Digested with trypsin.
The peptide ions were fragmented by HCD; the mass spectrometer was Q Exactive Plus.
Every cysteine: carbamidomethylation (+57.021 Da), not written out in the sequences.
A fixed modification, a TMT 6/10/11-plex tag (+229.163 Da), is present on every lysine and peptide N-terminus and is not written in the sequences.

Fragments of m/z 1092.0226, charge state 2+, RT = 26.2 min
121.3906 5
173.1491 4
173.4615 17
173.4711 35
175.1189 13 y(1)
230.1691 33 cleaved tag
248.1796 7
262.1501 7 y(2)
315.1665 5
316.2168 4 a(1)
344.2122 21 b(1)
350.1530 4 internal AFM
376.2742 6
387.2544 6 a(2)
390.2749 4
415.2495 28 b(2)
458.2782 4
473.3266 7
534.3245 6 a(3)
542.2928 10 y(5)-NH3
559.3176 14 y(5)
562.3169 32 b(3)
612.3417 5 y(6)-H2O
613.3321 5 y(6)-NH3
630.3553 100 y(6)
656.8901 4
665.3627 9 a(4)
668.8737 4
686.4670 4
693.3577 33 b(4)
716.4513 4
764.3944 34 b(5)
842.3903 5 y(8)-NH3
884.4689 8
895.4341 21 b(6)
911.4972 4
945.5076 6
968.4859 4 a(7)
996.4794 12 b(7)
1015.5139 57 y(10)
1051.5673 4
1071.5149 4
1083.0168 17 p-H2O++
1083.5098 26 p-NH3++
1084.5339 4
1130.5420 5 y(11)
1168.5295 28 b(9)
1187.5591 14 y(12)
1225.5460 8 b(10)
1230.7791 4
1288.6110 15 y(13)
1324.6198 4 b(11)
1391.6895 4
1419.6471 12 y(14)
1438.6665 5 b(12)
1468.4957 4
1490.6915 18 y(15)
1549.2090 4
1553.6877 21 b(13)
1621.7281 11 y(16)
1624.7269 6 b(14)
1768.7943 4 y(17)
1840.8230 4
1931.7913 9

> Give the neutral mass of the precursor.
Neutral mass = 2 × (m/z − 1.00728) = 2182.031 Da.

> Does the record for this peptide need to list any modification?
Nope.

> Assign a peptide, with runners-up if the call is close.
NAFMAMTGDGVNDAPSLSR 0.99

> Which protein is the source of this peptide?
P-type Na(+) transporter (CTHT_0030720, G0S451, Chaetomium thermophilum), residues 773 to 791.